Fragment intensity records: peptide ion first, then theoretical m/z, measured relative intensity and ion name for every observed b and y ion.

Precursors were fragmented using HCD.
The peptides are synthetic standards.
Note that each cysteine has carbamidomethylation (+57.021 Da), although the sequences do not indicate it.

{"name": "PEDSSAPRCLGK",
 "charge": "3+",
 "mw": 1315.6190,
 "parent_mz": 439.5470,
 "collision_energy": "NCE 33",
 "data": [[1090.531, 6, "y10+"], [1000.415, 2, "b9+"], [975.504, 19, "y9+"], [888.472, 27, "y8+"], [801.440, 27, "y7+"], [730.403, 100, "y6+"], [633.350, 6, "y5+"], [610.290, 81, "y11++"], [587.231, 2, "b6+"], [585.764, 4, "b11++"], [557.253, 2, "b10++"], [545.769, 82, "y10++"], [516.194, 5, "b5+"], [500.711, 14, "b9++"], [488.256, 67, "y9++"], [477.249, 6, "y4+"], [444.740, 24, "y8++"], [429.162, 5, "b4+"], [420.696, 3, "b8++"], [401.224, 18, "y7++"], [365.705, 24, "y6++"], [342.130, 20, "b3+"], [317.218, 5, "y3+"], [227.103, 36, "b2+"], [204.134, 38, "y2+"], [147.113, 28, "y1+"]]}

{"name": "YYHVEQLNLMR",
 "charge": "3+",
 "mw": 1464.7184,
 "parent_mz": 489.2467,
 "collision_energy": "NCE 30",
 "data": [[1047.489, 3, "b8+"], [1002.540, 3, "y8+"], [933.446, 7, "b7+"], [903.472, 1, "y7+"], [820.362, 40, "b6+"], [774.429, 3, "y6+"], [692.304, 26, "b5+"], [651.835, 3, "y10++"], [646.370, 24, "y5+"], [570.303, 1, "y9++"], [563.261, 16, "b4+"], [533.286, 100, "y4+"], [464.193, 30, "b3+"], [419.243, 47, "y3+"], [410.685, 9, "b6++"], [346.656, 5, "b5++"], [306.159, 27, "y2+"], [210.125, 3, "y3++"], [175.119, 21, "y1+"]]}

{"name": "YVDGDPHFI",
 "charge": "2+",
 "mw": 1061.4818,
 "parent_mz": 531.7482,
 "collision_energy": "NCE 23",
 "data": [[899.426, 11, "y8+"], [800.357, 100, "y7+"], [784.326, 2, "b7+"], [685.330, 8, "y6+"], [550.214, 9, "b5+"], [513.282, 37, "y4+"], [466.201, 1, "b8++"], [450.217, 2, "y8++"], [416.229, 1, "y3+"], [392.667, 1, "b7++"], [378.166, 7, "b3+"], [279.170, 2, "y2+"], [263.139, 43, "b2+"]]}

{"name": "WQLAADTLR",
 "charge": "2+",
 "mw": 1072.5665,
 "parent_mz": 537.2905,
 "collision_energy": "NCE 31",
 "data": [[887.495, 15, "y8+"], [759.436, 100, "y7+"], [646.352, 48, "y6+"], [575.315, 17, "y5+"], [504.278, 7, "y4+"], [428.229, 7, "b3+"], [389.251, 12, "y3+"], [315.145, 38, "b2+"], [288.203, 2, "y2+"], [175.119, 7, "y1+"]]}

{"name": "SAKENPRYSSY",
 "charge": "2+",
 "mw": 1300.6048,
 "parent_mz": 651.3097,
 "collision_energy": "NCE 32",
 "data": [[1143.543, 18, "y9+"], [1120.538, 2, "b10+"], [1033.506, 2, "b9+"], [1015.448, 100, "y8+"], [946.474, 2, "b8+"], [886.405, 70, "y7+"], [783.411, 4, "b7+"], [772.362, 73, "y6+"], [675.310, 4, "y5+"], [607.794, 12, "y10++"], [572.275, 75, "y9++"], [560.773, 6, "b10++"], [530.257, 11, "b5+"], [517.257, 3, "b9++"], [416.214, 23, "b4+"], [287.171, 8, "b3+"], [269.113, 9, "y2+"], [182.081, 12, "y1+"], [159.076, 9, "b2+"]]}

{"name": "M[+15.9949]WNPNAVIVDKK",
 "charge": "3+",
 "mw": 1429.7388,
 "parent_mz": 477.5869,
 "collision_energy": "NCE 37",
 "data": [[983.588, 2, "y9+"], [886.536, 4, "y8+"], [829.366, 3, "b7+"], [772.493, 10, "y7+"], [730.298, 28, "b6+"], [701.456, 16, "y6+"], [659.261, 17, "b5+"], [602.387, 87, "y5+"], [545.218, 11, "b4+"], [492.298, 5, "y9++"], [489.303, 69, "y4+"], [448.165, 68, "b3+"], [390.235, 54, "y3+"], [351.231, 2, "y6++"], [334.122, 91, "b2+"], [301.697, 6, "y5++"], [275.208, 100, "y2+"], [245.155, 2, "y4++"], [147.113, 22, "y1+"]]}

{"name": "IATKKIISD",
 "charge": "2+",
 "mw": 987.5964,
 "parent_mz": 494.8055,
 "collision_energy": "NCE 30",
 "data": [[875.520, 28, "y8+"], [855.566, 2, "b8+"], [804.483, 50, "y7+"], [768.534, 29, "b7+"], [703.435, 19, "y6+"], [655.450, 37, "b6+"], [575.340, 18, "y5+"], [542.366, 15, "b5+"], [447.245, 1, "y4+"], [438.263, 100, "y8++"], [428.287, 10, "b8++"], [402.745, 57, "y7++"], [384.771, 5, "b7++"], [352.221, 4, "y6++"], [334.161, 6, "y3+"], [328.229, 1, "b6++"], [286.176, 5, "b3+"], [221.077, 72, "y2+"], [185.128, 54, "b2+"], [134.045, 11, "y1+"]]}

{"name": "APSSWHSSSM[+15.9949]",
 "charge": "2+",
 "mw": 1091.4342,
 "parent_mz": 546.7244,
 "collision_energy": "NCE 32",
 "data": [[1021.404, 9, "y9+"], [927.396, 3, "b9+"], [924.352, 82, "y8+"], [837.320, 24, "y7+"], [753.331, 3, "b7+"], [750.288, 11, "y6+"], [666.299, 8, "b6+"], [564.208, 27, "y5+"], [511.206, 100, "y9++"], [427.149, 12, "y4+"], [340.117, 6, "y3+"], [256.129, 6, "b3+"], [253.085, 34, "y2+"], [169.097, 32, "b2+"], [166.053, 59, "y1+"]]}

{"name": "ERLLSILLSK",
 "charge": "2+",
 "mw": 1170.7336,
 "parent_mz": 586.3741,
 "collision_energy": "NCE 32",
 "data": [[1025.635, 28, "b9+"], [938.603, 75, "b8+"], [886.597, 7, "y8+"], [825.519, 100, "b7+"], [773.513, 3, "y7+"], [712.435, 62, "b6+"], [660.429, 8, "y6+"], [599.351, 11, "b5+"], [573.397, 3, "y5+"], [521.853, 22, "y9++"], [513.321, 4, "b9++"], [512.319, 4, "b4+"], [469.805, 2, "b8++"], [460.313, 11, "y4+"], [413.263, 8, "b7++"], [356.721, 2, "b6++"], [347.229, 28, "y3+"], [286.151, 4, "b2+"], [234.145, 95, "y2+"], [147.113, 34, "y1+"]]}

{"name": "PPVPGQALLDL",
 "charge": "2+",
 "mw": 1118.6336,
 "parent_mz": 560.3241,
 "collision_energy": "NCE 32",
 "data": [[988.546, 52, "b10+"], [873.519, 41, "b9+"], [826.467, 5, "y8+"], [760.435, 100, "b8+"], [647.351, 100, "b7+"], [576.314, 24, "b6+"], [360.213, 6, "y3+"], [294.181, 25, "b3+"], [247.129, 71, "y2+"], [195.113, 2, "b2+"], [132.102, 38, "y1+"]]}